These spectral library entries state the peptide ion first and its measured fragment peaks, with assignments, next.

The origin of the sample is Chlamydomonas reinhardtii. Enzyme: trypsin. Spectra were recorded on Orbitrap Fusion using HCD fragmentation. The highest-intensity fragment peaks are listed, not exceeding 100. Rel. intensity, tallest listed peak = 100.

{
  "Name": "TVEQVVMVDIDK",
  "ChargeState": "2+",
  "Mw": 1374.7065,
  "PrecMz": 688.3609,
  "mz_values": [120.081, 129.066, 129.102, 136.076, 143.118, 147.113, 152.056, 173.128, 173.482, 183.112, 188.910, 201.123, 203.121, 219.149, 221.128, 229.118, 231.116, 235.144, 240.097, 255.447, 258.108, 262.140, 284.080, 307.163, 311.171, 330.165, 339.166, 346.142, 347.192, 357.176, 375.223, 438.234, 440.213, 443.212, 445.211, 456.244, 458.224, 459.226, 473.701, 474.696, 490.250, 540.284, 544.278, 548.231, 557.294, 564.243, 568.386, 579.788, 587.284, 589.318, 606.279, 615.768, 631.275, 638.279, 638.352, 641.158, 661.738, 664.811, 673.318, 673.814, 678.807, 679.303, 720.359, 750.914, 779.423, 802.208, 819.428, 863.363, 864.371, 865.811, 893.378, 918.497, 941.140, 942.777, 943.162, 949.942, 969.485, 976.791, 1029.530, 1043.629, 1046.556, 1048.389, 1092.219, 1106.196, 1117.425, 1127.477, 1132.467, 1133.474, 1140.499, 1156.476, 1157.583, 1175.596, 1211.549, 1249.572, 1252.312, 1255.668, 1261.532, 1265.394, 1322.834, 1330.094],
  "intensity_values": [12, 7, 5, 16, 5, 6, 4, 100, 69, 6, 4, 37, 5, 6, 5, 5, 5, 6, 22, 4, 20, 9, 4, 5, 7, 7, 12, 7, 6, 6, 13, 11, 7, 4, 6, 5, 8, 9, 4, 4, 27, 6, 4, 4, 11, 4, 4, 6, 4, 23, 6, 4, 4, 10, 6, 4, 4, 5, 5, 10, 5, 6, 57, 4, 4, 4, 68, 4, 5, 4, 4, 36, 4, 4, 4, 4, 4, 4, 7, 4, 23, 4, 4, 4, 4, 6, 5, 8, 4, 4, 5, 41, 5, 4, 4, 5, 4, 4, 4, 4],
  "annotation": ["", "", "y1-H2O", "", "", "y1", "", "a2", "", "b2-H2O", "", "b2", "VM-CO internal", "", "", "VE internal", "VM internal", "", "EQ-H2O internal", "", "EQ internal", "y2", "", "", "", "b3", "VEQ-H2O internal", "MVD internal", "", "VEQ internal", "y3", "", "b4-H2O", "VDID internal", "VMVD internal", "VEQV internal", "b4", "MVDI internal", "", "", "y4", "", "", "", "b5", "", "", "y10-NH3++", "", "y5", "", "", "", "", "b6-H2O", "", "", "", "", "", "", "", "y6", "", "", "", "y7", "", "", "", "", "y8", "", "", "", "", "", "", "y9-NH3", "", "y9", "", "", "", "", "", "", "", "", "", "y10-H2O", "y10", "", "", "", "", "", "", "", ""]
}
Confidence in the match: 99%

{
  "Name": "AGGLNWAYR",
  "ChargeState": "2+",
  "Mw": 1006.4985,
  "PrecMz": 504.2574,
  "mz_values": [129.066, 129.102, 136.076, 143.118, 154.875, 173.128, 173.482, 173.486, 175.119, 176.670, 186.087, 201.087, 201.123, 205.174, 223.108, 225.191, 235.108, 251.102, 263.102, 271.176, 281.209, 283.531, 287.929, 298.730, 304.165, 320.483, 321.992, 322.140, 338.182, 341.029, 343.145, 345.959, 360.415, 363.115, 368.192, 371.703, 377.723, 389.871, 396.188, 398.982, 404.819, 406.103, 409.219, 411.713, 416.300, 429.687, 458.816, 460.224, 494.775, 499.474, 511.679, 513.223, 526.557, 530.293, 554.272, 559.377, 560.285, 595.298, 607.251, 612.324, 622.463, 625.315, 631.324, 632.326, 646.335, 655.341, 659.420, 687.714, 692.314, 700.443, 702.104, 708.750, 709.342, 714.220, 716.016, 719.054, 720.083, 730.457, 744.407, 752.502, 758.495, 758.534, 765.918, 782.282, 787.472, 819.828, 822.424, 837.280, 844.342, 853.499, 859.499, 879.446, 883.821, 936.467, 960.115, 969.944, 988.543, 1005.223, 1005.538, 1009.259],
  "intensity_values": [5, 4, 10, 9, 4, 72, 100, 6, 18, 4, 4, 8, 11, 4, 23, 4, 20, 17, 10, 12, 4, 4, 4, 5, 5, 4, 5, 5, 9, 4, 4, 4, 4, 4, 6, 5, 4, 4, 5, 4, 4, 4, 29, 5, 5, 4, 5, 5, 5, 4, 5, 4, 4, 14, 7, 5, 8, 33, 4, 5, 4, 4, 9, 9, 4, 18, 13, 4, 7, 4, 4, 4, 54, 4, 4, 5, 5, 13, 7, 4, 4, 4, 4, 4, 5, 4, 6, 4, 5, 4, 10, 13, 5, 13, 4, 4, 14, 4, 4, 4],
  "annotation": ["b2", "", "immonium Y", "", "", "", "", "", "y1", "", "b3", "", "", "", "", "", "", "", "", "", "", "", "", "", "", "", "", "", "y2", "", "", "", "", "", "", "", "", "", "b5-NH3", "", "", "", "y3", "y6++", "", "", "", "y8-NH3++", "", "", "", "", "", "", "", "", "", "y4", "", "", "", "", "", "", "", "", "", "", "y5-NH3", "", "", "", "y5", "", "", "", "", "", "", "", "", "", "", "", "", "", "y6", "", "", "", "", "y7", "", "y8", "", "", "", "", "", ""]
}
Confidence in the match: 99%